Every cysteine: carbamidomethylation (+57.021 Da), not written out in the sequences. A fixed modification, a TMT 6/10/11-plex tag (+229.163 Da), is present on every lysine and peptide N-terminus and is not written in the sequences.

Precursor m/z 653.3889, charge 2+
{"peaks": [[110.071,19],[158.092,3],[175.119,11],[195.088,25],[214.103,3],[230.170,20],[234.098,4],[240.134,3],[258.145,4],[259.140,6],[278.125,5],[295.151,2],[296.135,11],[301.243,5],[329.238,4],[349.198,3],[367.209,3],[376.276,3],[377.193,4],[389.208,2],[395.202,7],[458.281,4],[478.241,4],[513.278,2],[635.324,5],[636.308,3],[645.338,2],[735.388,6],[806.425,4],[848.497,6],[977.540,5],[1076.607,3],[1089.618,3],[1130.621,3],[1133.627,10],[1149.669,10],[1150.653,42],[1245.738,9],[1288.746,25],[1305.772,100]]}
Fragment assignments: 158.09 y1-NH3, 175.12 y1, 230.17 cleaved tag, 301.24 a1, 329.24 b1, 458.28 b2, 848.50 y5, 977.54 y6, 1305.77 precursor
Best hit: VEAMNKR 90%
PTMs: only the fixed ones; Molecular formula: C50[13C]8H102N14[15N]2O15S; Calculated mass: 1304.7640 Da; Cleavages seen: 3 of 6; Protein: X-ray repair cross-complementing protein 6 (XRCC6, P12956); Species: Homo sapiens; Residues the ladder does not order: A3-K6

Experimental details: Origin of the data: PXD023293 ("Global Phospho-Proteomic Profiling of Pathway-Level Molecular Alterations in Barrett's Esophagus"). The material is from Homo sapiens. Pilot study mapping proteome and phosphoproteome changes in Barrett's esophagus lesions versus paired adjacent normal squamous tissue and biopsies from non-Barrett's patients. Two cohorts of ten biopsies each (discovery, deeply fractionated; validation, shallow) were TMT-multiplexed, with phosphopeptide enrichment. Sample conditions: material: esophageal biopsy; multiplexed: Barrett's esophagus, paired adjacent normal and non-Barrett's control biopsies. The protease here was trypsin. Instrument = Q Exactive HF-X. Multiply charged fragments may be listed at their singly charged m/z, since the data were charge-deconvoluted.